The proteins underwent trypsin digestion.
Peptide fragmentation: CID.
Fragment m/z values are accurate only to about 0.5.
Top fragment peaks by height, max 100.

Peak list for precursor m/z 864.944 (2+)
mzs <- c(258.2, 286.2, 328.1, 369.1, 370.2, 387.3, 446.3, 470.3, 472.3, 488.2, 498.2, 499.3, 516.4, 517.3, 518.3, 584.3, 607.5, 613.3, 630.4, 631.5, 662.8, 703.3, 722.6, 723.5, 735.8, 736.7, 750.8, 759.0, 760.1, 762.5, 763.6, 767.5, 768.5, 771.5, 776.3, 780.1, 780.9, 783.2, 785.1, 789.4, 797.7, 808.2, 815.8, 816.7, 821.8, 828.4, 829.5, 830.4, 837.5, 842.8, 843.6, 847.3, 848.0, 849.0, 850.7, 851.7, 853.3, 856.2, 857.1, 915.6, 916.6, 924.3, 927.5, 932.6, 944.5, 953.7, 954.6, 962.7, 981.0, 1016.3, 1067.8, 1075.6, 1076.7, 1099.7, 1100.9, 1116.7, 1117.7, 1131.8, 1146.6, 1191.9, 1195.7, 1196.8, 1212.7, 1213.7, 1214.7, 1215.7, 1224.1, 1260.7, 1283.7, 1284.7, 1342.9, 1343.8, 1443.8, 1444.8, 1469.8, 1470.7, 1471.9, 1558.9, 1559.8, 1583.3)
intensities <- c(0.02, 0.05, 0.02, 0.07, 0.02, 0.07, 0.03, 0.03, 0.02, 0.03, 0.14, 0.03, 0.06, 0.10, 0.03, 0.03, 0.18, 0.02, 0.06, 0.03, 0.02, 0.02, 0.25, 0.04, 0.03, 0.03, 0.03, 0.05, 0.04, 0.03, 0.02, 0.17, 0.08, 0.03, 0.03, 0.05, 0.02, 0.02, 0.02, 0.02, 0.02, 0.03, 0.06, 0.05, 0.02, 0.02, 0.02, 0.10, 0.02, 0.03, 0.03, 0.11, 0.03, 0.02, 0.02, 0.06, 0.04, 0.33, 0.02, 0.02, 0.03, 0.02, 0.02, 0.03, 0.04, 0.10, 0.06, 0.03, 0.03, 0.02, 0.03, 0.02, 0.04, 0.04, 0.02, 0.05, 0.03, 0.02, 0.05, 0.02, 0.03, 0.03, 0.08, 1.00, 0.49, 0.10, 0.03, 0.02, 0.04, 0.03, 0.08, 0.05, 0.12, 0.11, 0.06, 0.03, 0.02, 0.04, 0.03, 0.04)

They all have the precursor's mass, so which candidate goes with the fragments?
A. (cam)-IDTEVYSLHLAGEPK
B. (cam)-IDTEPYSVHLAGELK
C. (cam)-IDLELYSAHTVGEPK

Candidate B, (cam)-IDTEPYSVHLAGELK. Counting the matched b and y ions gives 10 for A, 24 for B and 9 for C.

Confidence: highly likely
Annotation: 446.3: y4 | 517.3: y5 | 630.4: y6 | 767.5: y7 | 953.7: y9 | 1116.7: y10 | 1213.7: y11 | 607.5: y11++ | 1342.9: y12 | 1443.8: y13 | 722.6: y13++ | 1558.9: y14 | 286.2: b2 | 387.3: b3 | 516.4: b4 | 613.3: b5 | 962.7: b8 | 1212.7: b10 | 1283.7: b11 | 1469.8: b13 | 1195.7: y11-H2O | 498.2: b4-H2O | 944.5: b8-H2O | 856.2: precursor-H2O++ | 499.3: b4-H2O iso1 | 518.3: y5 iso1 | 631.5: y6 iso1 | 768.5: y7 iso1 | 954.6: y9 iso1 | 1117.7: y10 iso1 | 1214.7: y11 iso1 | 1284.7: b11 iso1 | 1343.8: y12 iso1 | 1444.8: y13 iso1 | 1470.7: b13 iso1 | 1559.8: y14 iso1